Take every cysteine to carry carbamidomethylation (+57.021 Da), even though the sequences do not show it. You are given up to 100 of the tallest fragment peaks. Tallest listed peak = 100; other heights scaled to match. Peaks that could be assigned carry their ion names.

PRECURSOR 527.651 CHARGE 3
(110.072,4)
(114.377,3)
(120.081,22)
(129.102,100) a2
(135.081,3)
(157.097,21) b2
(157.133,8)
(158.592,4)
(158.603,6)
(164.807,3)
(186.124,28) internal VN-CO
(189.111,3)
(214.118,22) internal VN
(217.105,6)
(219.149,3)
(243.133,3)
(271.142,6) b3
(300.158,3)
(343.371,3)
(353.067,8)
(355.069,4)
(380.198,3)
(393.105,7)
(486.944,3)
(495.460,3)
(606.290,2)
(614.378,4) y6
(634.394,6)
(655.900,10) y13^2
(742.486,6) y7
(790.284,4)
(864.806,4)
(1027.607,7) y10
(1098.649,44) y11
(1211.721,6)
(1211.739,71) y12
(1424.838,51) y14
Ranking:
1. GVNVLADAVKVTLGPK (90%)
Calculated mass: 1579.9297 Da
Matched intensity: 75%
Backbone bonds with an ion: 7 of 15
Protein: Chaperonin GroEL (groEL, P0A6F7)
Position in protein: 19-34
Species: Escherichia coli
Neutral mass: 1579.931 Da
Order not shown by the fragments: G1-V2, D7-V9, V11-K16

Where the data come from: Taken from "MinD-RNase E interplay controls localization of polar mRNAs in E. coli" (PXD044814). In terms of species, the sample is from Escherichia coli. Experimental condition: strain: chi1488 (minicell-producing); material: minicells (cell poles); extract: anti-GFP pull-down of MS2-GFP-bound RNA, on-bead tryptic digest. Proteolysis: trypsin. Analysis was carried out on Q Exactive Plus. Charge deconvolution was applied to those fragments whose charge was readable.